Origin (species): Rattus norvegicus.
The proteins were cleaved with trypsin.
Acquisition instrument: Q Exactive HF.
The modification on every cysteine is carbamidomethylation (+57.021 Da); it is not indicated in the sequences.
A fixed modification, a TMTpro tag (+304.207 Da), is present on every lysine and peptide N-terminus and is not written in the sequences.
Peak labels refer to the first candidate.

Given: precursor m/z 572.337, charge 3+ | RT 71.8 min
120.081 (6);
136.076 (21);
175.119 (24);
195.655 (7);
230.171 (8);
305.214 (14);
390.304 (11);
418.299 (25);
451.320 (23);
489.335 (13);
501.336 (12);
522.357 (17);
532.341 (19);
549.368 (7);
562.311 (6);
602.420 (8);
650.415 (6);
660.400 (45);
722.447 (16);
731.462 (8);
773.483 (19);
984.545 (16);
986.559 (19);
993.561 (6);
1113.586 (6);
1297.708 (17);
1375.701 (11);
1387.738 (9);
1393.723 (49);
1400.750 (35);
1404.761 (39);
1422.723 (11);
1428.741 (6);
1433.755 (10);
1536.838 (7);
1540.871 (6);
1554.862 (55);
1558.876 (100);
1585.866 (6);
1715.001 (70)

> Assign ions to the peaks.
y1 +R at 175.119 | y3 +KD at 722.447 | y5 +FD at 984.545 | y6 +E at 1113.586 | y8 +AL at 1297.708 | b1 +I at 418.299 | b2 +A at 489.335 | b3 +L at 602.420 | b4 +E at 731.462 | b6 +FD at 993.561 | a1 at 390.304 | p at 1715.001 | imm. F at 120.081 | intact tag at 305.214

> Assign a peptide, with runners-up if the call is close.
IALEFDKDR
Certainty: 99%